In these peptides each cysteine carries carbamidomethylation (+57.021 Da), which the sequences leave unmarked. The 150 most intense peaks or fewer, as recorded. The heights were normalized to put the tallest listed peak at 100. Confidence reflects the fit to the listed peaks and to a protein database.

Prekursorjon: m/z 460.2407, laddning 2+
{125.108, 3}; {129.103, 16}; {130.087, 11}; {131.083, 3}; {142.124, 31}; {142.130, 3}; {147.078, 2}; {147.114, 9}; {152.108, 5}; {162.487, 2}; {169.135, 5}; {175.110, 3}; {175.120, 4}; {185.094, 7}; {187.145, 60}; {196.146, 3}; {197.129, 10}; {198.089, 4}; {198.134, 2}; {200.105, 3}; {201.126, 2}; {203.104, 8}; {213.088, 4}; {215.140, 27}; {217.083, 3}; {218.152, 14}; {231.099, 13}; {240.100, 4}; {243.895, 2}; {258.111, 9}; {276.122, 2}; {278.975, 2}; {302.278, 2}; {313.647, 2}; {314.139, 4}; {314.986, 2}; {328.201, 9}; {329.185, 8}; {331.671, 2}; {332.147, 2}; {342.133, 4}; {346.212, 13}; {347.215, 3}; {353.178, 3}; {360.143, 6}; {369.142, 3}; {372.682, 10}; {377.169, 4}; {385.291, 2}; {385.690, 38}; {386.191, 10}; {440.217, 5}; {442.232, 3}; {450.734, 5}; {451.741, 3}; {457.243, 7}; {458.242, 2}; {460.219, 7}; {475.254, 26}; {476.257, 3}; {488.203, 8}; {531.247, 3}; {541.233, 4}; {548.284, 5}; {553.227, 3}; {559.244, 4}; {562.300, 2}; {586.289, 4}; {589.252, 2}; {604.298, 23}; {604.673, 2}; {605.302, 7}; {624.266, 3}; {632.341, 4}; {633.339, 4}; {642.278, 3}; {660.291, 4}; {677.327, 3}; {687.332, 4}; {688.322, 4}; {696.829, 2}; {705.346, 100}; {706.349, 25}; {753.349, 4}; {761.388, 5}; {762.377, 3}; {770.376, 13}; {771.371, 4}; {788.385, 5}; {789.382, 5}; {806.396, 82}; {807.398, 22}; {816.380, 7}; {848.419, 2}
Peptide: ITTEEQAK - 99%
Modified residues: none
Calculated mass: 918.4658 Da
Bond coverage: 7 of 7
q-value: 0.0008
Species: Trichoplusia ni
Order taken from the database: none
Marked peaks: 147.114 y1, 218.152 y2, 346.212 y3, 475.254 y4, 604.298 y5, 705.346 y6, 353.178 y6(2+), 806.396 y7, 215.140 b2, 129.103 y1-H2O, 130.087 y1-NH3, 201.126 y2-NH3, 328.201 y3-H2O, 329.185 y3-NH3, 457.243 y4-H2O, 586.289 y5-H2O, 687.332 y6-H2O, 688.322 y6-NH3, 788.385 y7-H2O, 197.129 b2-H2O, 187.145 a2, 175.110 internal-TT-CO, 185.094 internal-TT-H2O, 200.105 internal-QA, 203.104 internal-TT, 213.088 internal-TE-H2O, 231.099 internal-TE, 240.100 internal-EQ-H2O, 258.111 internal-EQ, 314.139 internal-TTE-H2O, 332.147 internal-TTE, 342.133 internal-TEE-H2O, 360.143 internal-TEE, 488.203 internal-TEEQ, 198.134 b2-H2O M+1, 347.215 y3 M+1, 458.242 y4-H2O M+1, 476.257 y4 M+1, 605.302 y5 M+1, 706.349 y6 M+1, 789.382 y7-H2O M+1, 807.398 y7 M+1

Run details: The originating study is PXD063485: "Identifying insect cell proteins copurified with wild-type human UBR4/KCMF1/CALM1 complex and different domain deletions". The biological source of the sample is Trichoplusia ni. Human UBR4/KCMF1/CALM1 E4 ubiquitin ligase complexes (wild type and deletions of the KCMF1 ZZ-DZB domain, the UBR4 BS2 domain or the UBR4 UBL domain) were purified from insect cells. LC-MS identified insect proteins that copurify with the complexes, looking for proteins lost on domain deletion. Digests with three proteases were used to map the native N-termini of the copurified proteins. Each run is a combined search result covering several complex variants. Protein digestion was performed with trypsin. Acquisition: HCD on Orbitrap Exploris 480.